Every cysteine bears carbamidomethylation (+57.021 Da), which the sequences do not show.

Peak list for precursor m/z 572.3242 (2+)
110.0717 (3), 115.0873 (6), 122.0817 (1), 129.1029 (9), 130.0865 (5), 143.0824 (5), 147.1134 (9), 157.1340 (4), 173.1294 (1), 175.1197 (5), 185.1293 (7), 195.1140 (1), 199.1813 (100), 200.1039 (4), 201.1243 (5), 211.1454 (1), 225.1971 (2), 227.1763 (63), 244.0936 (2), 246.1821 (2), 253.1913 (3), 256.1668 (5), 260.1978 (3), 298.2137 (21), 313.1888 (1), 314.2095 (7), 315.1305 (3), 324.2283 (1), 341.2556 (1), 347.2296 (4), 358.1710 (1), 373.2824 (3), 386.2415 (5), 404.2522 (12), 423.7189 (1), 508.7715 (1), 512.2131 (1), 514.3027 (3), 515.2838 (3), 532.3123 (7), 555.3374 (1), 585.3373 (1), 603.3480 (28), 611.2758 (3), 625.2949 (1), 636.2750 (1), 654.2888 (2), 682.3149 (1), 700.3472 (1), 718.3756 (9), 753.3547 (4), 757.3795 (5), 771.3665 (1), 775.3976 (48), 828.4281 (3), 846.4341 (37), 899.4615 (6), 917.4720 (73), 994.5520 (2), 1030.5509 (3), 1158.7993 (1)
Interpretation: LLAAGDAQGTVK
Certainty: confident, 99%
Modifications: none; Monoisotopic mass: 1142.6295 Da; Explained intensity: 91%; Organism: Homo sapiens; Measured neutral mass: 1142.634 Da; Order taken from the database: none
Peak assignments: 115.0873 internal AA-CO, 129.1029 y1-H2O, 130.0865 y1-NH3, 143.0824 internal AA, 147.1134 y1, 157.1340 internal LA-CO, 173.1294 internal TV-CO, 185.1293 internal LA, 199.1813 a2, 200.1039 internal AQ, 201.1243 internal TV, 227.1763 b2, 244.0936 internal AGD, 246.1821 y2, 256.1668 internal LAA, 298.2137 b3, 313.1888 internal LAAG, 315.1305 internal DAQ, 347.2296 y3, 358.1710 internal AQGT, 386.2415 y4-H2O, 404.2522 y4, 423.7189 y9^2+, 514.3027 y5-H2O, 515.2838 y5-NH3, 532.3123 y5, 585.3373 y6-H2O, 603.3480 y6, 718.3756 y7, 757.3795 y8-H2O, 775.3976 y8, 828.4281 y9-H2O, 846.4341 y9, 899.4615 y10-H2O, 917.4720 y10, 1030.5509 y11

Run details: The material is from Homo sapiens. Peptides were fragmented with HCD.